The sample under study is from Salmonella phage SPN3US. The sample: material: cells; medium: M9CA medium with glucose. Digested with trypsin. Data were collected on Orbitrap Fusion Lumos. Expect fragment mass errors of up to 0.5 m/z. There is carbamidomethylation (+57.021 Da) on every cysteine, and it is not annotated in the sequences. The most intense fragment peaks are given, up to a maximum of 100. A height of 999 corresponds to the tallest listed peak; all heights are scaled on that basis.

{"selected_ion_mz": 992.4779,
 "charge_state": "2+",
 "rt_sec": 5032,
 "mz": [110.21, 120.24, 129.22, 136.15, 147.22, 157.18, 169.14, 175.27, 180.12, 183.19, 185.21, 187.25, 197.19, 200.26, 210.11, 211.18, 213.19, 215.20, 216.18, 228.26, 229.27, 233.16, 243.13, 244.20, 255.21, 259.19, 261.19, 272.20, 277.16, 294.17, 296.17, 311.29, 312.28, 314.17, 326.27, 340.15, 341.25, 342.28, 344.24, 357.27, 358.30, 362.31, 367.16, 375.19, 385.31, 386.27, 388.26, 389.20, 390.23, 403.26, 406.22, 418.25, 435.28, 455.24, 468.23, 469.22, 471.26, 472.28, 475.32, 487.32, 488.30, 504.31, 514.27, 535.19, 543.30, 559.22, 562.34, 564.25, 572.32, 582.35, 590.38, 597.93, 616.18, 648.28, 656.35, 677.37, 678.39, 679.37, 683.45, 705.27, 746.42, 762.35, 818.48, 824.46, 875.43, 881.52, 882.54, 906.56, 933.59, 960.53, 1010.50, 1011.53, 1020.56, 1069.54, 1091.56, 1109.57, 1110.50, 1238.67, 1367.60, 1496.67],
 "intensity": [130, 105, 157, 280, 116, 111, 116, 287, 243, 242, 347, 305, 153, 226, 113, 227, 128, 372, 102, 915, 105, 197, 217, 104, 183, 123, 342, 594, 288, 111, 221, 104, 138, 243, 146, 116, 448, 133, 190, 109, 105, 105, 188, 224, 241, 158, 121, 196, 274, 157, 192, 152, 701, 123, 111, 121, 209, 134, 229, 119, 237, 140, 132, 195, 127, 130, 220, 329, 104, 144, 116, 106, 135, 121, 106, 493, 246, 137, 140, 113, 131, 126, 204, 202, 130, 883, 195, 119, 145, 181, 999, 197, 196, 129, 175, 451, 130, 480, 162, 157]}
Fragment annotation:
  175.27 y1
  272.20 y2
  435.28 y3
  564.25 y4
  677.37 y5
  824.46 y6
  881.52 y7
  1010.50 y8
  1109.57 y9
  1238.67 y10
  1367.60 y11
  1496.67 y12
  228.26 b2
  341.25 b3
  488.30 b4
  746.42 b6
  875.43 b7
  157.18 y1-H2O
  255.21 y2-NH3
  418.25 y3-NH3
  1091.56 y9-H2O
  210.11 b2-H2O
  211.18 b2-NH3
  471.26 b4-NH3
  200.26 a2
  120.24 imm F
  136.15 imm Y
  678.39 y5+i
  882.54 y7+i
  1011.53 y8+i
  1110.50 y9+i
Ranked matches:
  INLM(ox)EEEVEGFLEYPR (90%)
PTMs: oxidation on M4; Calculated mass: 1982.9295 Da; Precursor mass error: +5.9 ppm; Explained intensity: 47%; Backbone bonds with an ion: 14 of 15; Precursor neutral mass: 1982.941 Da; Order taken from the database: I1-N2